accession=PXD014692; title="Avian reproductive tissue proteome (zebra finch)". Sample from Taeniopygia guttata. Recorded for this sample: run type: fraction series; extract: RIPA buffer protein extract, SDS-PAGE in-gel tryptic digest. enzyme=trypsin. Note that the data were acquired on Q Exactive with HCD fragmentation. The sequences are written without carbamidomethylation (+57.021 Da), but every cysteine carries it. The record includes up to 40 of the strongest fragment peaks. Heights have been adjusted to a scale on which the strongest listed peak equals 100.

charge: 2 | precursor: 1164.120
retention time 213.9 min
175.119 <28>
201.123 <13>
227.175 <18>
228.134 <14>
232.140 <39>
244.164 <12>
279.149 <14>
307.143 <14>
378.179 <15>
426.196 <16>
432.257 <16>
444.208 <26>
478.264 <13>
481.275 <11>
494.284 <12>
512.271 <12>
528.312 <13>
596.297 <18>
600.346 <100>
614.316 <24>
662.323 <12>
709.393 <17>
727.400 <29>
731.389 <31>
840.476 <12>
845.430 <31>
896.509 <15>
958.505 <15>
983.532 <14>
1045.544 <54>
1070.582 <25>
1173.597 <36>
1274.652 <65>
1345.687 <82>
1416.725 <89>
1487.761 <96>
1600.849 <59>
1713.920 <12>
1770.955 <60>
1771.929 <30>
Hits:
#1 DLSAGIGLLAAATQSLNMPASLGR (confidence 0.99)
Modifications: none; Molecular formula: C99H171N29O33S; Theoretical neutral mass: 2326.2315 Da; Matched intensity: 83%; Backbone bonds with an ion: 17 of 23; Protein's organism: Taeniopygia guttata
Annotation:
175.119 <28> = y(1)
201.123 <13> = a(2)
227.175 <18> = int(LL)
228.134 <14> = int(LN)
232.140 <39> = y(2)
244.164 <12> = none
279.149 <14> = none
307.143 <14> = none
378.179 <15> = none
426.196 <16> = b(5)-18
432.257 <16> = y(4)
444.208 <26> = b(5)
478.264 <13> = none
481.275 <11> = none
494.284 <12> = none
512.271 <12> = none
528.312 <13> = none
596.297 <18> = b(7)-18
600.346 <100> = y(6)
614.316 <24> = b(7)
662.323 <12> = none
709.393 <17> = b(8)-18
727.400 <29> = b(8)
731.389 <31> = y(7)
840.476 <12> = b(9)
845.430 <31> = y(8)
896.509 <15> = none
958.505 <15> = y(9)
983.532 <14> = none
1045.544 <54> = y(10)
1070.582 <25> = none
1173.597 <36> = y(11)
1274.652 <65> = y(12)
1345.687 <82> = y(13)
1416.725 <89> = y(14)
1487.761 <96> = y(15)
1600.849 <59> = y(16)
1713.920 <12> = y(17)
1770.955 <60> = y(18)
1771.929 <30> = none